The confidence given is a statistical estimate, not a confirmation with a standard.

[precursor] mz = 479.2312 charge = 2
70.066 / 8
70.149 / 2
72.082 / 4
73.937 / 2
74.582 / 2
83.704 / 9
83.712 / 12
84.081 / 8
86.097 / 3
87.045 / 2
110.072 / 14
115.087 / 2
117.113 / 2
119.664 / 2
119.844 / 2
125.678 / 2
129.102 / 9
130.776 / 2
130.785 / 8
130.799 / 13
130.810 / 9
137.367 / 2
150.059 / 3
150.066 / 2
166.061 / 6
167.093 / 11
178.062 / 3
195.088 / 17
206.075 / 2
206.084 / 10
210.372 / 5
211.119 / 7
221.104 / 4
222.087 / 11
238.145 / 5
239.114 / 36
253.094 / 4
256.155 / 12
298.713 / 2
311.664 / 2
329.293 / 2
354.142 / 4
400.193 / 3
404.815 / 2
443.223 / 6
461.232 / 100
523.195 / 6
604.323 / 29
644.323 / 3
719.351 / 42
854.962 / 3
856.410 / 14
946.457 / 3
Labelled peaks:
| m/z | ion |
|---|---|
| 150.06 | y1 |
| 604.32 | y6 |
| 719.35 | y7 |
| 856.41 | y8 |
| 239.11 | b2 |
| 354.14 | b3 |
| 206.08 | b4 2+ |
| 221.10 | b2-H2O |
| 211.12 | a2 |
| 400.19 | internal DGAR |
| 72.08 | Imm-V |
| 110.07 | Imm-H |
ID: THDGARVAM
Est. probability: 0.99
Modified residues: none; Formula: C38H64N14O13S; Calculated mass: 956.4498 Da; Explained intensity: 36%; Cleavages seen: 5 of 8; Protein match: Pumilio homolog 3 (PUM3, Q15397); Protein's organism: Homo sapiens; Precursor neutral mass: 956.448 Da; Order taken from the database: A5-A8

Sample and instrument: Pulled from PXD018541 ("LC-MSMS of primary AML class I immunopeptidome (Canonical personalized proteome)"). Sample source (organism): Homo sapiens. Conditions of this sample: material: leukemic blasts; clinical group: acute myeloid leukemia; extract: MHC class I peptides. Take into account that no protease digestion was applied to these peptides. Instrument used: Q Exactive HF.